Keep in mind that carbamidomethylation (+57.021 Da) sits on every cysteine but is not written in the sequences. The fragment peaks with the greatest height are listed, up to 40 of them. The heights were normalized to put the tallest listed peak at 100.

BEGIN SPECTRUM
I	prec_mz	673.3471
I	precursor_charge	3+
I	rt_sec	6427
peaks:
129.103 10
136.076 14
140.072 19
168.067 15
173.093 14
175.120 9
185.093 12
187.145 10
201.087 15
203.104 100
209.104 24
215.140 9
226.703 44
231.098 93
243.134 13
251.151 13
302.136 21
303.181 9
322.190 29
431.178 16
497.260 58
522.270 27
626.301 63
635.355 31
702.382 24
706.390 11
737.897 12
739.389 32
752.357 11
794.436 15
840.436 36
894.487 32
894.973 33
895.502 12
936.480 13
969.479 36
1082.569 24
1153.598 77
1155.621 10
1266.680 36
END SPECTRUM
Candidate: TEAEIAHIALETLEGHQR 0.99
Mods: none; Bond coverage: 15 of 17; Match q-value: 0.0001; Protein: Flotillin-1 (FLOT1, O75955); Residues: 92-109; Measured neutral mass: 2017.019 Da
Peak labels:
EA-CO internal 173.09
y1 175.12
TL-CO internal 187.15
EA internal 201.09
a2 203.10
AH internal 209.10
TL internal 215.14
b2 231.10
EI internal 243.13
HI internal 251.15
b3 302.14
y2 303.18
IAH internal 322.19
b4 431.18
y4 497.26
y5 626.30
y12²⁺ 702.38
y13²⁺ 737.90
y6 739.39
b7 752.36
y14²⁺ 794.44
y7 840.44
y16²⁺ 894.49
b9 936.48
y8 969.48
y9 1082.57
y10 1153.60
y11 1266.68

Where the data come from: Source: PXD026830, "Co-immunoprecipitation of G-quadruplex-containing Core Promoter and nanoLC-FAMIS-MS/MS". The material is from Homo sapiens. Experimental condition: strain: HEK293T; material: nuclear extract; extract: pull-down with biotinylated G4-containing core promoter DNA; treatment: vehicle (DMSO). The digest was prepared with trypsin. Instrument: Orbitrap Exploris 480; fragmentation: HCD.